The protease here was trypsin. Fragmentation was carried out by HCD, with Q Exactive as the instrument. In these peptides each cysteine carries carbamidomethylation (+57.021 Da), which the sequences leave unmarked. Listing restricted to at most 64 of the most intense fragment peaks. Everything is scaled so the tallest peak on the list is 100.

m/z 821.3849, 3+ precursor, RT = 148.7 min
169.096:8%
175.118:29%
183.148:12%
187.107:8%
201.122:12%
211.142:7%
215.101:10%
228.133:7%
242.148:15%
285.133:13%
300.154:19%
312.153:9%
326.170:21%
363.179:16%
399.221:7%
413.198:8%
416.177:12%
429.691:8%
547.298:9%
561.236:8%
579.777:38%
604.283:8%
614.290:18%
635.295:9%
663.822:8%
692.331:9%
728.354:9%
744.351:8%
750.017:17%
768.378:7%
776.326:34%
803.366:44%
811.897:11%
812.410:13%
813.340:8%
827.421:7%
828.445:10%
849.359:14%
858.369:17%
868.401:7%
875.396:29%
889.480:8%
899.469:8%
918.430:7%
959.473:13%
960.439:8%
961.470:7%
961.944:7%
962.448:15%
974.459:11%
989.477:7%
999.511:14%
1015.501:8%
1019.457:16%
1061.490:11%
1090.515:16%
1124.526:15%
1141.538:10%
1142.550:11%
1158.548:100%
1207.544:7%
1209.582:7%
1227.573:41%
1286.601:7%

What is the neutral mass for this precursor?
2461.133 Da; that is (m/z − 1.00728) times 3.

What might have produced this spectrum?
VDPLDSTSTM[Oxidation]LQPSVVGDEHYR
Conf.: firm

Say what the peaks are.
y(1) at 175.118, internal-PL-CO at 183.148, a(2) at 187.107, internal-PL at 211.142, b(2) at 215.101, internal-LQ at 242.148, b(3) at 312.153, internal-DPL at 326.170, internal-PLDS at 413.198, y(7)-NH3^2+ at 429.691, y(10)^2+ at 579.777, y(4) at 604.283, y(11)-NH3^2+ at 635.295, y(20)^3+ at 750.017, y(6) at 776.326, y(7)-NH3 at 858.369, y(7) at 875.396, y(16)^2+ at 918.430, y(17)^2+ at 961.944, y(17)^2+ M+1 at 962.448, y(8) at 974.459, y(18)^2+ at 1019.457, y(9) at 1061.490, y(20)^2+ at 1124.526, y(10) at 1158.548, y(11) at 1286.601